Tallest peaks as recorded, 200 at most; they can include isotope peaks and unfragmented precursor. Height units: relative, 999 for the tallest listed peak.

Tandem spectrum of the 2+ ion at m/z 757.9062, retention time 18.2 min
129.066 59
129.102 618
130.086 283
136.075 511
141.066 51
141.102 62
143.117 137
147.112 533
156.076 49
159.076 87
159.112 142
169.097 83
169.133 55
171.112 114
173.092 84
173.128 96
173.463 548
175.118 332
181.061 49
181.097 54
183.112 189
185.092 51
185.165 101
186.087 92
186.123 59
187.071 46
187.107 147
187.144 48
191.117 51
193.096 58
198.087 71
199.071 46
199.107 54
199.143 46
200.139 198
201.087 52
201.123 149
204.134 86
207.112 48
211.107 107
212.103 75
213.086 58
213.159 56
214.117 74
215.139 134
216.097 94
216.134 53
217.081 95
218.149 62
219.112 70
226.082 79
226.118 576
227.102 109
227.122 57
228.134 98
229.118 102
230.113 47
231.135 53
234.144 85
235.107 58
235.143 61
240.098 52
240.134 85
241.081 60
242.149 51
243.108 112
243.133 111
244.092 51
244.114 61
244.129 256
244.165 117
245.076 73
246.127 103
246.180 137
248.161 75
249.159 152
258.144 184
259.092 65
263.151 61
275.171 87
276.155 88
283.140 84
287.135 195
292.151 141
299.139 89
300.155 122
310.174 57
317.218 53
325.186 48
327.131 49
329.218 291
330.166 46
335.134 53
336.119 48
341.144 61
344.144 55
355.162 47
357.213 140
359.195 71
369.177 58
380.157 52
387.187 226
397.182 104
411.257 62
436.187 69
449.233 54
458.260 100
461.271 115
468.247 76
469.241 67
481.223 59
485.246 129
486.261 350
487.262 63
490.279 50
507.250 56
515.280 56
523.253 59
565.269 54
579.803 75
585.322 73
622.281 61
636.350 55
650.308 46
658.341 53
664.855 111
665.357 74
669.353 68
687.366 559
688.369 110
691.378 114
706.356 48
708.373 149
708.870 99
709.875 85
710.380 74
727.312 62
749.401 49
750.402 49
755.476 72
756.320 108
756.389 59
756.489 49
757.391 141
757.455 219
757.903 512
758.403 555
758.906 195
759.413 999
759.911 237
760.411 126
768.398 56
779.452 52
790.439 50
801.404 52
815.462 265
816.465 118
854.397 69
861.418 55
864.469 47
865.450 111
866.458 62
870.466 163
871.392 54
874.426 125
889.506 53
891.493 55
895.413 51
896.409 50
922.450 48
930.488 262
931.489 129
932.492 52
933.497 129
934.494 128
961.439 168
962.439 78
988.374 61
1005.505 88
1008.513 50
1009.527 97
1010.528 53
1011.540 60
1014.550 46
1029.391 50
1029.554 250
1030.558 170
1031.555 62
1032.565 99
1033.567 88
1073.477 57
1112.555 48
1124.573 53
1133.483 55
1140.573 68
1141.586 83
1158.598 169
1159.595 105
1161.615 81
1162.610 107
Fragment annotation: 147.112 y1+ +K, 246.180 y2+ +V, 461.271 y4+ +NT, 687.366 y6+ +PE, 815.462 y7+ +K, 930.488 y8+ +D, 1029.554 y9+ +V, 515.280 y9++, 1158.598 y10+ +E, 579.803 y10++, 636.350 y11++ +L, 664.855 y12++ +G, 708.373 y13++ +S, 187.107 b2+ +VS, 244.129 b3+ +G, 357.213 b4+ +L, 585.322 b6+ +EV, 129.102 y1-H2O+, 130.086 y1-NH3+, 329.218 y3-H2O+, 669.353 y6-H2O+, 1011.540 y9-H2O+, 169.097 b2-H2O+, 226.118 b3-H2O+, 468.247 b5-H2O+, 159.112 a2+, 216.134 a3+, 757.903 prec++, 240.134 internal-SGL-H2O, 258.144 internal-SGL, 300.155 internal-GLE, 341.144 internal-PEN, 344.144 internal-EVD, 387.187 internal-SGLE, 469.241 internal-KPEN, 227.122 b3-H2O+ 13C, 665.357 y12++ 13C, 688.369 y6+ 13C, 708.870 y13++ 13C, 758.403 prec++ 13C, 758.906 prec++ 13C2, 816.465 y7+ 13C, 931.489 y8+ 13C, 932.492 y8+ 13C2, 1030.558 y9+ 13C, 1031.555 y9+ 13C2, 1159.595 y10+ 13C
What it could be: {"VSGLEVDKPENTVK": "99%"}
Elemental formula: C65H111N17O24 | Mass error: -0.6 ppm | Share of listed intensity explained: 38% | Cleavages seen: 11 of 13

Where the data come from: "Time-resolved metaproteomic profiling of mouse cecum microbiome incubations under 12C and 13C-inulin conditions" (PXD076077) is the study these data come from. The digest was prepared with trypsin. MS2 spectra: HCD, acquired on Orbitrap Fusion.